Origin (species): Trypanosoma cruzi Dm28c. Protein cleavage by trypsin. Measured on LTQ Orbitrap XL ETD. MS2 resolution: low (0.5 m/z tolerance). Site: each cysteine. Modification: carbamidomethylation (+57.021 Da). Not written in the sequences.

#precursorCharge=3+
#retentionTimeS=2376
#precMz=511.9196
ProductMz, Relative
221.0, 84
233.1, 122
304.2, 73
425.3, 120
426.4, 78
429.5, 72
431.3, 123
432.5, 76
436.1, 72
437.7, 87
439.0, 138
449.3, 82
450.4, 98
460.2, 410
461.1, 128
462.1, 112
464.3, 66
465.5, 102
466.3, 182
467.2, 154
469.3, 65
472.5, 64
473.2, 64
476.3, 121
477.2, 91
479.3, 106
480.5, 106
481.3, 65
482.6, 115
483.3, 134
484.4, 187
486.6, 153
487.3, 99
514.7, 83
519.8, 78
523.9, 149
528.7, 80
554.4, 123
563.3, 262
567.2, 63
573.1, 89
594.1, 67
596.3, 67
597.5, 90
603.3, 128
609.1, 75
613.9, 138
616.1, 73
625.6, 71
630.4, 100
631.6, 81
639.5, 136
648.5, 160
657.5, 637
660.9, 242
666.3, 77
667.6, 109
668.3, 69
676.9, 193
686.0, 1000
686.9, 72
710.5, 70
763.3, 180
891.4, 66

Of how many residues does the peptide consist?
It has 15 residues.

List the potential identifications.
1. YGSTPHGGFGLGVER - secure

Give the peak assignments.
686.0 y14^2+, 657.5 y13^2+, 460.2 y4, 563.3 y11^2+, 613.9 y12^2+, 461.1 y4 13C, 630.4 y6, 221.0 b2, 514.7 y10^2+, 304.2 y2, 616.1 b13^2+, 891.4 y9

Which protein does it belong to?
asparagine--tRNA ligase (TCDM_04713, V5DGS5), residues 705 to 719.

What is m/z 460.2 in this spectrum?
That peak, m/z 460.2, is y4: the last 4 residues (GVER), charge 1+.

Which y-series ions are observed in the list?
y2, y4, y6, y9, y10, y11, y12, y13 and y14.